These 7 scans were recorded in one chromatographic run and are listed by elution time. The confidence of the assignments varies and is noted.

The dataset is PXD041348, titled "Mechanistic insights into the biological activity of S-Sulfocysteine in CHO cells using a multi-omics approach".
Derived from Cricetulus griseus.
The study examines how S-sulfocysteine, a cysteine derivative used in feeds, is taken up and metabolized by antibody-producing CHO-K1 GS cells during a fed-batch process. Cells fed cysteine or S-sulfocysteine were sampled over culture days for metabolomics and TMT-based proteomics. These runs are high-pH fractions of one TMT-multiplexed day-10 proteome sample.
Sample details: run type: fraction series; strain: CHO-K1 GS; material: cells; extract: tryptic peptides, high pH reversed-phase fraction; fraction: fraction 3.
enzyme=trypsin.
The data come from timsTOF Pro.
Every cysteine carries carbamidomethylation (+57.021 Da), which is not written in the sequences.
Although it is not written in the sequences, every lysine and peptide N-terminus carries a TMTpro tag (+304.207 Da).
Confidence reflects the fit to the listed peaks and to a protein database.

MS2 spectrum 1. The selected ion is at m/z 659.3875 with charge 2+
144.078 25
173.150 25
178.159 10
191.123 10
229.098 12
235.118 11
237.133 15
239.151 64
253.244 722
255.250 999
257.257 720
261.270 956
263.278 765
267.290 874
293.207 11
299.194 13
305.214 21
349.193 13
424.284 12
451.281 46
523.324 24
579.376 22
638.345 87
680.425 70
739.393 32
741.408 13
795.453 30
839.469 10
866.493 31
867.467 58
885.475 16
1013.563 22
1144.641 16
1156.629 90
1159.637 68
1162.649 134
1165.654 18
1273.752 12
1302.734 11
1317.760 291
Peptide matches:
#1 VSM[Oxidation]TGAK, probability 40%
Assignments: tag ion 305.214, y3 579.376, b3 638.345, y4 680.425, b4 739.393, b6 867.467, prec 1317.760

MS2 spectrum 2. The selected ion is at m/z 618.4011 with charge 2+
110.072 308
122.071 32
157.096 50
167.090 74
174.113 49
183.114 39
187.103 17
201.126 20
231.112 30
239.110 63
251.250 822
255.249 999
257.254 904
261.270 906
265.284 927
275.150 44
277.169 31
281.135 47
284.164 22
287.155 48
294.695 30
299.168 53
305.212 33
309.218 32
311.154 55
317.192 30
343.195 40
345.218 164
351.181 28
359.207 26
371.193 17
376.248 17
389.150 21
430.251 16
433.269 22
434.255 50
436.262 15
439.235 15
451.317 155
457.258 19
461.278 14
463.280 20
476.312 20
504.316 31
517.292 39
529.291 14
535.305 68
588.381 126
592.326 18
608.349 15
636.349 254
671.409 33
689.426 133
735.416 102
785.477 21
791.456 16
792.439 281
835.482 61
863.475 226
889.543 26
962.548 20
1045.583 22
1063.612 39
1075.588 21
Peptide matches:
#1 AGALPAK, probability 25%
Assignments: tag ion 305.212, b1 376.248, b2 433.269, y1 451.317, a3 476.312, b6 785.477

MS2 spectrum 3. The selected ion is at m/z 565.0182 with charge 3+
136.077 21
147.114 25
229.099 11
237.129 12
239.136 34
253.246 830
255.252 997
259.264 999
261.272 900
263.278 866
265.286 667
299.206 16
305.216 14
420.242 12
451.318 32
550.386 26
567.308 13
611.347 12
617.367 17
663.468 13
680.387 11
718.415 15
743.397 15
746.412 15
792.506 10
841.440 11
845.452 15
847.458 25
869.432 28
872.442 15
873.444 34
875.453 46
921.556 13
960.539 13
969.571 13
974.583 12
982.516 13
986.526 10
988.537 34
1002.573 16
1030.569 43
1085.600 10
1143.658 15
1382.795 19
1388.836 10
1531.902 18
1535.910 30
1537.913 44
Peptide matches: unknown

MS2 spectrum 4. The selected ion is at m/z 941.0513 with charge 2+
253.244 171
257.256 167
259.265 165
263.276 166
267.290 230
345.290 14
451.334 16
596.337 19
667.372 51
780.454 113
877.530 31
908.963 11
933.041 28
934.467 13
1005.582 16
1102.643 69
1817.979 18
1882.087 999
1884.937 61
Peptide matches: unidentified

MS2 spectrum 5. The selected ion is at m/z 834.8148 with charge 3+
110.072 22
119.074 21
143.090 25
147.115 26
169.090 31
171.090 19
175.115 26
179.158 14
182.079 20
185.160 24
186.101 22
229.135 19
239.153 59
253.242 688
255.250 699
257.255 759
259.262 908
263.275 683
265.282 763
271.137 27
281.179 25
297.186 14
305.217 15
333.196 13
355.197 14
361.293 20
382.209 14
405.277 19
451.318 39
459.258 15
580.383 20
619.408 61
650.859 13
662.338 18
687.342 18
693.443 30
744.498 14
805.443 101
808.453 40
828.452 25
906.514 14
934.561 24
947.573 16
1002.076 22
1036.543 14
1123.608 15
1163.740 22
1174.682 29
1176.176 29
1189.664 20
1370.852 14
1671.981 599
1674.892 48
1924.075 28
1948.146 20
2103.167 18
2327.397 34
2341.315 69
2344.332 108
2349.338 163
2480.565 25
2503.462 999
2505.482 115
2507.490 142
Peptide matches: unidentified

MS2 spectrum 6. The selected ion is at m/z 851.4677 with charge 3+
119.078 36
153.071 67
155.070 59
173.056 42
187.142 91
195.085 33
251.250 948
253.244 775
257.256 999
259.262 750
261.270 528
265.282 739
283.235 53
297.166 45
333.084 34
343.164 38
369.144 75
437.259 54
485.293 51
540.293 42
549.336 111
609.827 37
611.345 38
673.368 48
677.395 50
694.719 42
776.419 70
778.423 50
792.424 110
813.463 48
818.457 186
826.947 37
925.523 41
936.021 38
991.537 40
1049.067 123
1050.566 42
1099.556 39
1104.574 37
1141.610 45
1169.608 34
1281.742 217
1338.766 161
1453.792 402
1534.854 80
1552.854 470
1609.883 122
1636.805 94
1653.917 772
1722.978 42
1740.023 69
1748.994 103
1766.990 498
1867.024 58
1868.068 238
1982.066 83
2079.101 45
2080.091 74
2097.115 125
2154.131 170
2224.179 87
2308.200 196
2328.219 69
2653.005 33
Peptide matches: unassigned

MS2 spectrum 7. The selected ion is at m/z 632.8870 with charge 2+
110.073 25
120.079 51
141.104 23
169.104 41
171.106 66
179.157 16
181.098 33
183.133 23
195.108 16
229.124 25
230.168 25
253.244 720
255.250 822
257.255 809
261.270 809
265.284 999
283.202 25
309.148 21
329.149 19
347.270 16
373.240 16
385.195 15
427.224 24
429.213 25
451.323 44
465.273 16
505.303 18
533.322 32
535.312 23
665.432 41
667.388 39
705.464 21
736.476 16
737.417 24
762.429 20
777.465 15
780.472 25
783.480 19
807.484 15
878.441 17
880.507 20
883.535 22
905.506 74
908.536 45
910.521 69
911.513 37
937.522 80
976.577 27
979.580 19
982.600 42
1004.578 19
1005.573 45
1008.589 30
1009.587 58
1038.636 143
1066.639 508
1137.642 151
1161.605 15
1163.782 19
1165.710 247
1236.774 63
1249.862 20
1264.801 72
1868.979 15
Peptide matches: no peptide assigned